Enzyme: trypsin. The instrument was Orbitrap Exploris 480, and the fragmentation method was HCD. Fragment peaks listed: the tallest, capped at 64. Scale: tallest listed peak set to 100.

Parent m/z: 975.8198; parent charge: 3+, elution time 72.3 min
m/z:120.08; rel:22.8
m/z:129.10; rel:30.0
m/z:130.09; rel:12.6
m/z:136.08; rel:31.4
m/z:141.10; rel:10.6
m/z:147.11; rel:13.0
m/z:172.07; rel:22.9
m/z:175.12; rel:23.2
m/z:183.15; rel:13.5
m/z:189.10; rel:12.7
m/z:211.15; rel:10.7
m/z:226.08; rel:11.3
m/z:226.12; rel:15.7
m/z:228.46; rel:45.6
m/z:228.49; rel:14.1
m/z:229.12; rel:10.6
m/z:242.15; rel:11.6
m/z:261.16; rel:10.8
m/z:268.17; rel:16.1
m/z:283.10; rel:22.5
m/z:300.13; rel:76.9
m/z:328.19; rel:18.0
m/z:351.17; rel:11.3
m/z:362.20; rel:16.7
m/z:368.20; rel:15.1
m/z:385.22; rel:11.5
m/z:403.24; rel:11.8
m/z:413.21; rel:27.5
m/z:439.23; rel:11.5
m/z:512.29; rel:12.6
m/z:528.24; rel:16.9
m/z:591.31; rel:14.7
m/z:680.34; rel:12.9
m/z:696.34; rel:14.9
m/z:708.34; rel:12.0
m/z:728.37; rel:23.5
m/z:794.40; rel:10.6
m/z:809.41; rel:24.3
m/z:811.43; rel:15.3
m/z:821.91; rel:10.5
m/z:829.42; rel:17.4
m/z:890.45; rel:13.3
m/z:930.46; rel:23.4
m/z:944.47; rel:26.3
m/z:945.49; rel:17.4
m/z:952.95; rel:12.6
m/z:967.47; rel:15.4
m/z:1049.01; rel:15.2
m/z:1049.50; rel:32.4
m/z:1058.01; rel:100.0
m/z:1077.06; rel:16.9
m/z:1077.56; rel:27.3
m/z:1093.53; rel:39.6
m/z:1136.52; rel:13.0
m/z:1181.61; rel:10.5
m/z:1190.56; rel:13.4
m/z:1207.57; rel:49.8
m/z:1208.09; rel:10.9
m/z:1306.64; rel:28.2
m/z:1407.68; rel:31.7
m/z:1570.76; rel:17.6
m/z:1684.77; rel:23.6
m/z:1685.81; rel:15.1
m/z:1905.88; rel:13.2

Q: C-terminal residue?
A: K (lysine).

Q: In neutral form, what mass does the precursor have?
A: 2924.438 Da, the result of (m/z minus 1.00728) times 3.

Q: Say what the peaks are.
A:
129.10	y1-H2O
130.09	y1-NH3
136.08	immonium Y
147.11	y1
172.07	b2
183.15	int PL-CO
211.15	int PL
229.12	int DL
242.15	int QL
261.16	y2
268.17	int PLG
283.10	b3-NH3
300.13	b3
328.19	int LVD
362.20	y3
385.22	a4
413.21	b4
512.29	b5
591.31	y5
708.34	int PLGYNY
728.37	y6
794.40	b8-NH3
811.43	b8
829.42	y7
930.46	y8
952.95	y16(2+)
1049.01	y18-H2O(2+)
1049.50	y18-NH3(2+)
1058.01	y18(2+)
1093.53	y9
1207.57	y10
1306.64	y11
1407.68	y12
1570.76	y13

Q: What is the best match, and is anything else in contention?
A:
1. GNQLVDLAPLGYNYTVNYTTHTQTNK [very high]